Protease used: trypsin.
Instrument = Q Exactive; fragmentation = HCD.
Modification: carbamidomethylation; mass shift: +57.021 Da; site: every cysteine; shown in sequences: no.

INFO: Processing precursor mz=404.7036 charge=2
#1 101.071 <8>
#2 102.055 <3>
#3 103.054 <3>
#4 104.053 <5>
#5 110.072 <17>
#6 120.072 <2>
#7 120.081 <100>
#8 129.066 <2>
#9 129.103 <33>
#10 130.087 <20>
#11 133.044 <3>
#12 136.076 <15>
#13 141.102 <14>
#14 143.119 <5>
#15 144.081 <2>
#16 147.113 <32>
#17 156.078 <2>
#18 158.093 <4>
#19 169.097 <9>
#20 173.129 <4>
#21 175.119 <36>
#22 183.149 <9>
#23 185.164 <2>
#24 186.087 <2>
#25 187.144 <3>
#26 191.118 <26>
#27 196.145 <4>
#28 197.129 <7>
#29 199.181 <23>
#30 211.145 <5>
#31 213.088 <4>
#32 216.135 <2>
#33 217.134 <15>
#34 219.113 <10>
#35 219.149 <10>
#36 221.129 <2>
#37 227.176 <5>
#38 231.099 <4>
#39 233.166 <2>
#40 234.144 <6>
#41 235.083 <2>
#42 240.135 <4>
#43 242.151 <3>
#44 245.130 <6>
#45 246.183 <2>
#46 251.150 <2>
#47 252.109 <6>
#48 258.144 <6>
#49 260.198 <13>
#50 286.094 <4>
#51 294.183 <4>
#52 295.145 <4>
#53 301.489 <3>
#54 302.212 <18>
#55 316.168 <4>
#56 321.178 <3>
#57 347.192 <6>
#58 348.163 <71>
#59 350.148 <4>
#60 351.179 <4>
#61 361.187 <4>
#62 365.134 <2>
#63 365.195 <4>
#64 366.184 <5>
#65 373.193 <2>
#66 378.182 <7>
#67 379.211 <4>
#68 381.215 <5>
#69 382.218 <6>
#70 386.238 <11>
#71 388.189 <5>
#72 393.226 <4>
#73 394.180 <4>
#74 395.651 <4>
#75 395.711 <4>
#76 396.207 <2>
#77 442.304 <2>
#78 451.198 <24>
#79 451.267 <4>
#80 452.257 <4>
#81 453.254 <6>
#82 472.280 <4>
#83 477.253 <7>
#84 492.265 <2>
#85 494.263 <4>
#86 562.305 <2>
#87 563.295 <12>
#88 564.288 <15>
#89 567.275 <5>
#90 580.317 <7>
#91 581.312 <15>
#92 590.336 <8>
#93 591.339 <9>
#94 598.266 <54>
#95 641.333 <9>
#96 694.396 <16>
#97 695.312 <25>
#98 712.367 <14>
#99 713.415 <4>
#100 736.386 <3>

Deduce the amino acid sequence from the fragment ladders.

The precursor has m/z 404.7036 and charge 2+, which gives a neutral mass of 807.393 Da.

y series read C-terminus first; origin at water plus a proton (19.018):
y1 147.113: +128.095 = K
y2 234.144: +87.031 = S
y3 394.180: +160.036 = C(+57.02)
y4 451.198: +57.018 = G
y5 598.266: +147.068 = F
y6 695.312: +97.046 = P
The last y ion falls 113.09 short of MH+, which corresponds to L/I

The match is the peptide LPFGCSK. Its calculated mass is 807.395 Da. Caveat: nothing in these steps tells L from I.

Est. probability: 0.98
Interpreted peaks:
120.081  imm. F
129.103  y1-18
130.087  y1-17
133.044  imm. C(cam)
147.113  y1
183.149  a2
211.145  b2
216.135  y2-18
234.144  y2
348.163  y6(2+)
394.180  y3
451.198  y4
598.266  y5
695.312  y6